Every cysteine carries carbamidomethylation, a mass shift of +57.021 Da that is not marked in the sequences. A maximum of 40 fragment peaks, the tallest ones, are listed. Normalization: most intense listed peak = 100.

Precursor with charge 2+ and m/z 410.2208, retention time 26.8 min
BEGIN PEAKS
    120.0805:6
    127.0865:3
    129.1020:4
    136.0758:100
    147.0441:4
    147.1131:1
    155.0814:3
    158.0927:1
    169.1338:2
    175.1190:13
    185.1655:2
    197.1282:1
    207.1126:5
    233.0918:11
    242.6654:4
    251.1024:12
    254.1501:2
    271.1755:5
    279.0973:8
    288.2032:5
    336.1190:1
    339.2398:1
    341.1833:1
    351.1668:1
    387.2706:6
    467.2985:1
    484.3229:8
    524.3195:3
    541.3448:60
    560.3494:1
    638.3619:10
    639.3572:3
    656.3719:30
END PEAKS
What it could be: {"YDGPVIR": 0.99}
Monoisotopic mass: 818.4287 Da; Precursor mass error: -2.0 ppm; Backbone bonds with an ion: 6 of 6; Measured neutral mass: 818.427 Da
Fragment assignments: {"internal GP-CO": 127.0865, "immonium Y": 136.0758, "internal GP": 155.0814, "y_1-NH3": 158.0927, "internal PV-CO": 169.1338, "y_1": 175.1190, "internal PV": 197.1282, "y_4(2+)": 242.6654, "a_2": 251.1024, "internal GPV": 254.1501, "y_5(2+)": 271.1755, "b_2": 279.0973, "y_2": 288.2032, "b_3": 336.1190, "y_3": 387.2706, "y_4-NH3": 467.2985, "y_4": 484.3229, "y_5-NH3": 524.3195, "y_5": 541.3448, "y_6-H2O": 638.3619, "y_6": 656.3719}

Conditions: Recorded for this sample: organism: Metallosphaera javensis and Candidatus Micrarchaeota ARM-1; material: whole cells; treatment: co-culture with symbiont ARM-1. Proteins were proteolysed with trypsin. Setup: Orbitrap Exploris 480, HCD.